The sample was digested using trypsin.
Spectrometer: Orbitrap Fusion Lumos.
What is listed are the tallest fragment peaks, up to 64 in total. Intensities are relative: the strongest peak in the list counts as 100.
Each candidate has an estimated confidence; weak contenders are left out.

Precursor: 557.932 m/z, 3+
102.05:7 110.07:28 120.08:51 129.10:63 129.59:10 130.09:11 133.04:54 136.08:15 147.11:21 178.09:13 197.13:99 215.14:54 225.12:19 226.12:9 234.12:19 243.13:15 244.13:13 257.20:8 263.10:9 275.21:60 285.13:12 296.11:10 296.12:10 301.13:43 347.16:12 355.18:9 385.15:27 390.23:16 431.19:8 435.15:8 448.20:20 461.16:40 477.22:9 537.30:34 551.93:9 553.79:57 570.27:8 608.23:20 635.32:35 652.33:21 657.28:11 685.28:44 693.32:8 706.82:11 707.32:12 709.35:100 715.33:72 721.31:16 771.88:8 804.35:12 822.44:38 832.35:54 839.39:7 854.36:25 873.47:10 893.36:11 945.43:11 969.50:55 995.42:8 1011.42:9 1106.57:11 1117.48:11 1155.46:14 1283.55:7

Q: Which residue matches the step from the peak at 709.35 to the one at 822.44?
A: Measured gap 113.09 versus residue mass 113.08: a match to leucine or isoleucine (L/I).

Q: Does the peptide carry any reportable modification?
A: Modified: yes (carbamidomethylation on C3).

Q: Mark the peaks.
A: 102.05 a1, 110.07 imm H, 120.08 imm F, 129.10 y1-H2O, 129.59 y2-NH3^2+, 130.09 y1-NH3, 133.04 imm C(cam), 136.08 imm Y, 147.11 y1, 215.14 a2, 225.12 b2-H2O, 243.13 b2, 244.13 internal DK, 257.20 y2-H2O, 263.10 internal DF, 275.21 y2, 285.13 internal HF, 301.13 internal YH, 355.18 y6^2+, 385.15 b3-H2O, 390.23 y3, 435.15 internal GDFD, 448.20 internal YHF, 461.16 internal C[Carbamidomethyl]YH, 477.22 y11^3+, 537.30 y4, 551.93 p-H2O^3+, 553.79 y9^2+, 608.23 internal C[Carbamidomethyl]YHF, 635.32 y10^2+, 652.33 y5, 685.28 b5-H2O, 706.82 y11-NH3^2+, 707.32 y11-NH3^2+ M+1, 709.35 y6, 715.33 y11^2+, 771.88 y12^2+, 822.44 y7, 832.35 b6-H2O, 945.43 b7-H2O, 969.50 y8, 1106.57 y9, 1117.48 b9-H2O

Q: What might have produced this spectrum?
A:
  ELC[Carbamidomethyl]YHFLGDFDKK	99%